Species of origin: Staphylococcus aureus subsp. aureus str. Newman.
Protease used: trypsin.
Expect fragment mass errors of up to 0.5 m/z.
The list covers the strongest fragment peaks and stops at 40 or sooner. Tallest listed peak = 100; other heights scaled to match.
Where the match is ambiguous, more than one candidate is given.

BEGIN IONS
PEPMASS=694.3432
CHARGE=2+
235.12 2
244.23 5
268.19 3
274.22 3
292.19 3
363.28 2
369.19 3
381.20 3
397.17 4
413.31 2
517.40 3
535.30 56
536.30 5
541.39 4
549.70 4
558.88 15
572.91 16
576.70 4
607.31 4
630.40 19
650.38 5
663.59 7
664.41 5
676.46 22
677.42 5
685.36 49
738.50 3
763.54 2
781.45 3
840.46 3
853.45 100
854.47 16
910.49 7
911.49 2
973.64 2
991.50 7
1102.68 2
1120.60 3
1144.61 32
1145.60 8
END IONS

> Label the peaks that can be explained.
y2	244.23
b2	268.19
y3-H2O	363.28
a3	369.19
y3	381.20
b3	397.17
y5-H2O	517.40
y5	535.30
y5 M+1	536.30
b10^2	572.91
b5	607.31
y6	650.38
precursor-H2O^2	685.36
b6	738.50
y7-H2O	763.54
y7	781.45
b7	853.45
b7 M+1	854.47
b8	910.49
b8 M+1	911.49
y9-H2O	973.64
y9	991.50
y10-H2O	1102.68
y10	1120.60
b10	1144.61
b10 M+1	1145.60

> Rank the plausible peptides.
[Gln->pyro-Glu]-QREPLMDGPHPK
Posterior probability: 99%